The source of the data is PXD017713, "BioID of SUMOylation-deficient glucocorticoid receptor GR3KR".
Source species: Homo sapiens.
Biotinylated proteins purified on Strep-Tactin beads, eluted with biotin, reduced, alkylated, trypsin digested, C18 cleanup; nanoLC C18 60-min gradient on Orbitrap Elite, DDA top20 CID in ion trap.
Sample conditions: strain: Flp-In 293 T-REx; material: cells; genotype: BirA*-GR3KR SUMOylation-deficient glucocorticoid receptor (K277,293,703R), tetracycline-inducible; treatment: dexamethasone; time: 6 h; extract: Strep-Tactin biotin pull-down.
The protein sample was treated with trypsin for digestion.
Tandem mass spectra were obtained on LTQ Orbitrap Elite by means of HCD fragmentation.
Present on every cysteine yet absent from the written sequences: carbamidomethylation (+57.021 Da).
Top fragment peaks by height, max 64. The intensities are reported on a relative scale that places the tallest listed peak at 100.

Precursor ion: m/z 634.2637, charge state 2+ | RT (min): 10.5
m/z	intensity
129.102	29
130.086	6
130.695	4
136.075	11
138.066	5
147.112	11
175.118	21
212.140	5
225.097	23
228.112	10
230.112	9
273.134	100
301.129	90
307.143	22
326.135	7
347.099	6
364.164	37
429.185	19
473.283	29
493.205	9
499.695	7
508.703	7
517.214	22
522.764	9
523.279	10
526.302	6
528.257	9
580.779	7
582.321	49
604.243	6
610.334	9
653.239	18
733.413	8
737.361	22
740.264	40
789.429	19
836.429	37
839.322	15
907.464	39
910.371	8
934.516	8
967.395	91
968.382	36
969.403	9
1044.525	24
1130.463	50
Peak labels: 147.112 y1 +K; 307.143 y2 +C; 364.164 y3 +G; 493.205 y4 +E; 653.239 y5 +C; 740.264 y6 +S; 910.371 y8 +AV; 967.395 y9 +G; 1130.463 y10 +Y; 301.129 b2 +HY; 429.185 b4 +GA; 528.257 b5 +V; 129.102 y1-H2O; 130.086 y1-NH3; 273.134 a2; 347.099 int CEG; 136.075 imm. Y
Sequences that fit:
1. HYGAVSCEGCK (confidence 0.99)
Modifications: only the fixed ones
Chemical formula: C51H78N16O18S2
Calculated mass: 1266.5121 Da
Error: +0.6 ppm
Species: Homo sapiens
Neutral mass: 1266.513 Da
Order not fixed by the main ion series: none
Another precursor seems to contribute: HSHAVSTAAMTR, 2+, precursor 634.81. Ions: 175.118 y1; 225.097 b2; 737.361 y7; 836.429 y8; 907.464 y9; 1044.525 y10